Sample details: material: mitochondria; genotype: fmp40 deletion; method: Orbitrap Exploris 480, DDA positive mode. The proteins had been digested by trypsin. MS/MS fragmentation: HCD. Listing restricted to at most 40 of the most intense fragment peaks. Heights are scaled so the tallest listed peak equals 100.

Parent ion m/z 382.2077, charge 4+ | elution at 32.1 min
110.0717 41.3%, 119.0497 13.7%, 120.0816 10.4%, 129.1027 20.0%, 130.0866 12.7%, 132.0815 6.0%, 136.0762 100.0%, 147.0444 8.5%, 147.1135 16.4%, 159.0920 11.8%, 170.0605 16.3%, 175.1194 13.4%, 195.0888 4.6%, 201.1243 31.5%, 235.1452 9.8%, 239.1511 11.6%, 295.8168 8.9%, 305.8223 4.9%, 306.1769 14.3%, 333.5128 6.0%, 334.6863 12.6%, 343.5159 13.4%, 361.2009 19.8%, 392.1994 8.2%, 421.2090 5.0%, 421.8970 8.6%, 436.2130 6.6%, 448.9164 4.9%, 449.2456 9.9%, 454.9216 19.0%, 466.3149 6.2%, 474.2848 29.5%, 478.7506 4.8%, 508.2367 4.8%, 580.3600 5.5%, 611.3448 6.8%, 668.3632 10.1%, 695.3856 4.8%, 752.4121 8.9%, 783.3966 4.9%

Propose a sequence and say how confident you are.
YVRPLNN[+0.9840]GHLWR, 0.99

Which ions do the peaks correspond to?
175.1194  y1
361.2009  y2
474.2848  y3
611.3448  y4
306.1769  y4²⁺
668.3632  y5
334.6863  y5²⁺
783.3966  y6
392.1994  y6²⁺
421.8970  y10³⁺
454.9216  y11³⁺
421.2090  b7-NH3²⁺
235.1452  a2
195.0888  internal GH
466.3149  internal VRPL
110.0717  imm. H
136.0762  imm. Y
159.0920  imm. W

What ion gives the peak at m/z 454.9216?
It is y11³⁺ at m/z 454.9216: the last 11 residues (VRPLNNGHLWR), charge 3+.

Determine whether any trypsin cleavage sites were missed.
None.

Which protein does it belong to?
Large ribosomal subunit protein uL16m (MRPL16, P38064), residues 100 to 111.